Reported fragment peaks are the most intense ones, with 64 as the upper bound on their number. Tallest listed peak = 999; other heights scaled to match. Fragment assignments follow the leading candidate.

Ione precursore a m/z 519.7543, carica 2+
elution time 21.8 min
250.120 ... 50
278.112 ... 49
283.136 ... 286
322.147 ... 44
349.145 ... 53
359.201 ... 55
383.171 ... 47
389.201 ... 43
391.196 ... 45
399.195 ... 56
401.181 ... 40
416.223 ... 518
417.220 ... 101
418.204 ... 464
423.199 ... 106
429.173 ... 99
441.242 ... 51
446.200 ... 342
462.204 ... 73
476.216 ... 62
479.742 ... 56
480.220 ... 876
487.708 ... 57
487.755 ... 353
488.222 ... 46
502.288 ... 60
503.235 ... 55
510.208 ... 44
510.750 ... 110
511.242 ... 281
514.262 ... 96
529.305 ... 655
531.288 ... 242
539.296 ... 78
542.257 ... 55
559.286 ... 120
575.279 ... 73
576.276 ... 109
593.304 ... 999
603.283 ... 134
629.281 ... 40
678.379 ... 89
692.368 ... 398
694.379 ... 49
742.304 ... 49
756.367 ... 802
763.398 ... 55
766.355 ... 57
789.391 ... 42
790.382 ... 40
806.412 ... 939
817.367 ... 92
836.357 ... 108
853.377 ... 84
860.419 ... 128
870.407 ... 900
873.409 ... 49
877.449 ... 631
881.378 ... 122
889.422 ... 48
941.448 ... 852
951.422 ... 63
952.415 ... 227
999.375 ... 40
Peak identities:
- y_3+, 423.199
- y_4+, 480.220
- y_5+, 593.304
- y_6+, 756.367
- y_7+, 870.407
- y_8+, 941.448
- b_3+, 283.136
- b_4+, 446.200
- b_5+, 559.286
- y_3-CH4SO+, 359.201
- y_4-CH4SO+, 416.223
- y_4-H2O+, 462.204
- y_5-CH4SO+, 529.305
- y_5-NH3+, 576.276
- y_6-CH4SO+, 692.368
- y_7-CH4SO+, 806.412
- y_7-NH3+, 853.377
- y_8-CH4SO+, 877.449
- b_4-NH3+, 429.173
- b_5-NH3+, 542.257
- a_4+, 418.204
- a_5+, 531.288
- prec-CH4SO++, 487.755
- prec-H2O++, 510.750
- prec-NH3++, 511.242
- int. NY, 278.112
- int. NYL, 391.196
Peptide: PANYLGTM(ox)R [99%]
Formula: C44H71N13O14S | Theoretical neutral mass: 1037.4964 Da | Intensity explained: 80% | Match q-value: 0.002 | Protein: Major capsid protein (14, Q9B0A7) | Species: Mycobacterium phage | Precursor neutral mass: 1037.494 Da | Order not shown by the fragments: T7-R9

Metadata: The sample comes from Mycobacterium phage Bxb1. Sample conditions: material: purified phage particles; extract: SDS lysate, S-trap tryptic digest. Proteins were cut into peptides with trypsin. Data were collected on timsTOF Pro 2.